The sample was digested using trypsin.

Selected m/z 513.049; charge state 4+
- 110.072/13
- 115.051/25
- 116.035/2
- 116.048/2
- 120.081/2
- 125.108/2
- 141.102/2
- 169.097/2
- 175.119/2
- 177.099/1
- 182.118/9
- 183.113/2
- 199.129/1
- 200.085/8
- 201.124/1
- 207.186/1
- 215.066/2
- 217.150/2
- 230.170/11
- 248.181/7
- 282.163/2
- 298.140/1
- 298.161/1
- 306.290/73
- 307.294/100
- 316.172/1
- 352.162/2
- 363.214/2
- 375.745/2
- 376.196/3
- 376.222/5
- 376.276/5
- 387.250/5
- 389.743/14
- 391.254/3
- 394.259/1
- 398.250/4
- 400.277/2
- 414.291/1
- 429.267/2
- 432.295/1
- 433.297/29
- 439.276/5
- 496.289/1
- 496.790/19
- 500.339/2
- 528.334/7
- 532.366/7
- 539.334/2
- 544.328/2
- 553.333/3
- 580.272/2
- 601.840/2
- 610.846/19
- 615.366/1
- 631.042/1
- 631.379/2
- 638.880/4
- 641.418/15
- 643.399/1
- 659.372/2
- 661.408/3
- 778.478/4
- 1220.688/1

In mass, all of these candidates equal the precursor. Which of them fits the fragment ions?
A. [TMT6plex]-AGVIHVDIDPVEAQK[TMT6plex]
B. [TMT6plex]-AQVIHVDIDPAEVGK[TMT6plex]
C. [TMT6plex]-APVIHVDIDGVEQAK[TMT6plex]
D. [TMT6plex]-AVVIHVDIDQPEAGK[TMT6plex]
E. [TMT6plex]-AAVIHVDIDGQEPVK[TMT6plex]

Option B: [TMT6plex]-AQVIHVDIDPAEVGK[TMT6plex].

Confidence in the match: 0.99
Peaks accounted for: 376.276 (y1+), 433.297 (y2+), 217.150 (y2++), 532.366 (y3+), 661.408 (y4+), 429.267 (b2+), 528.334 (b3+), 641.418 (b4+), 778.478 (b5+), 389.743 (b5++), 439.276 (b6++), 496.790 (b7++), 553.333 (b8++), 1220.688 (b9+), 610.846 (b9++), 659.372 (b10++), 643.399 (y4-H2O+), 544.328 (b8-H2O++), 601.840 (b9-H2O++), 500.339 (a3+), 298.140 (int PAE), 352.162 (int HVD), 110.072 (Imm-H), 230.170 (whole tag)